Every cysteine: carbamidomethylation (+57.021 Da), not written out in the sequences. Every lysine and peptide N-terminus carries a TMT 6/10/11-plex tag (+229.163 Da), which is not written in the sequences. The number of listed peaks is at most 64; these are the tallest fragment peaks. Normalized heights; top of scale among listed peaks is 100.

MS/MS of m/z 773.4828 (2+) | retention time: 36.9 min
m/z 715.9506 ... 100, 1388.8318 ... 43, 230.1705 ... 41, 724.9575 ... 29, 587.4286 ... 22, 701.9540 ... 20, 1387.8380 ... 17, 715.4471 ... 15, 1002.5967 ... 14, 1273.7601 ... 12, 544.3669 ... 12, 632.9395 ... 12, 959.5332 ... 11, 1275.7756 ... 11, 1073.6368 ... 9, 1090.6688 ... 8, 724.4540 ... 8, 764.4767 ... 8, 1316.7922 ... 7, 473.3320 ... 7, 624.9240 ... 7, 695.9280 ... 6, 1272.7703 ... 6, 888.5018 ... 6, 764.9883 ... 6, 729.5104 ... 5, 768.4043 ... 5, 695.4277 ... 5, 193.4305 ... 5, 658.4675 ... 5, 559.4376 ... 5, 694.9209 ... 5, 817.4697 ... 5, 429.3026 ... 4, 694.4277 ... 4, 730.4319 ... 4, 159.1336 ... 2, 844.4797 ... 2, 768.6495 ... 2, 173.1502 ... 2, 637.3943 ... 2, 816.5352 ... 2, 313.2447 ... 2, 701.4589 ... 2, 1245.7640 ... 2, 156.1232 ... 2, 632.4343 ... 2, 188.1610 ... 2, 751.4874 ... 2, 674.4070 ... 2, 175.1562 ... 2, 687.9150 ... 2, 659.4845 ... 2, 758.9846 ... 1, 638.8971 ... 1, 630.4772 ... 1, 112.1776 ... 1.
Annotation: tag ion at 230.1705, int. AK at 429.3026, y2 at 473.3320, y3 at 544.3669, a1 at 559.4376, b1 at 587.4286, a2 at 630.4772, b2 at 658.4675, b8++ at 715.9506, b3 at 729.5104, y5 at 730.4319, prec-H2O++ at 764.4767, b4 at 816.5352, y6 at 817.4697, y7 at 888.5018, y8 at 959.5332, b6 at 1002.5967, b7 at 1073.6368
Peptide: KAASGEAKP
Match confidence: 99%
Modifications: only the fixed ones; Molecular formula: C60[13C]12H123N14[15N]3O19; Monoisotopic mass: 1544.9495 Da; Mass error: +1.0 ppm; Explained intensity: 50%; Observed mass: 1544.951 Da

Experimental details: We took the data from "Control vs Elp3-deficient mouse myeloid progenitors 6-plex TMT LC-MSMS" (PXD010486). Organism of origin: Mus musculus. The study asks how loss of the tRNA-modifying Elongator subunit Elp3 changes the proteome of mouse bone marrow myeloid progenitors. Three pooled control (Elp3fl/fl) and three Elp3-deficient (Elp3fl/fl vav-iCre) samples were labelled with TMT 6-plex, combined and analysed together. Sample conditions: material: bone marrow myeloid progenitor cells (Lineage- Sca1- Kit+); genotypes mixed: control (Elp3 floxed) and Elp3-deficient (Elp3 floxed vav-iCre), 3 each. Proteolytic enzyme: trypsin. Analysis was carried out on Q Exactive.